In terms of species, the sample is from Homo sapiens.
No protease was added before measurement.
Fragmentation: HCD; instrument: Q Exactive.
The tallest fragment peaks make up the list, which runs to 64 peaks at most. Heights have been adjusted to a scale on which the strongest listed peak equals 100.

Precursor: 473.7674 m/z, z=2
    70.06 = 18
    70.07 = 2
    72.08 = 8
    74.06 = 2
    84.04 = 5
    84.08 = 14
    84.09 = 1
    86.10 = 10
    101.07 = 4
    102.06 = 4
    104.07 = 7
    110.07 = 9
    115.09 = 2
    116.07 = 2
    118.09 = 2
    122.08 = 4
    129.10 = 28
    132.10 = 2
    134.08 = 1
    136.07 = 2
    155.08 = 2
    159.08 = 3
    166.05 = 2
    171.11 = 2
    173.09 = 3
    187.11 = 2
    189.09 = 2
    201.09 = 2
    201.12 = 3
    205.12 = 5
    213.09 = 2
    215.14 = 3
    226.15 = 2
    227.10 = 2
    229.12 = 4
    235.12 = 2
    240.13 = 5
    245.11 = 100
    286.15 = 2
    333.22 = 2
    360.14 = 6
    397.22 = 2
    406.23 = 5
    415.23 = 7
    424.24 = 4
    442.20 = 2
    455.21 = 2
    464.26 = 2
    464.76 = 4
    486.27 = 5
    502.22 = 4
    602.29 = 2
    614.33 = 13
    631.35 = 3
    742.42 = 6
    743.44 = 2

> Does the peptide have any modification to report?
No, nothing to report.

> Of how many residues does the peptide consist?
It has 8 residues.

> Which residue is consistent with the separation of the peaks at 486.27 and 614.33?
The interval measures 128.06 and matches glutamine (Q), residue mass 128.06.

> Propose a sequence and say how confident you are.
{"RETVQKSV": "very high, 98%"}

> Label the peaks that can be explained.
{"84.08": "imm(K-NH3)", "614.33": "b5", "72.08": "imm(V)", "415.23": "b7++", "742.42": "b6", "406.23": "b7-H2O++", "84.04": "imm(E-H2O)", "486.27": "b4", "205.12": "y2", "102.06": "imm(E)", "101.07": "imm(Q)", "187.11": "y2-H2O", "74.06": "imm(T)", "286.15": "b2", "118.09": "y1", "333.22": "y3"}

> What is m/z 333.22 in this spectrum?
The signal at m/z 333.22 corresponds to y3, namely the last 3 residues (KSV), charge 1+.

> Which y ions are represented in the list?
y1, y2 and y3.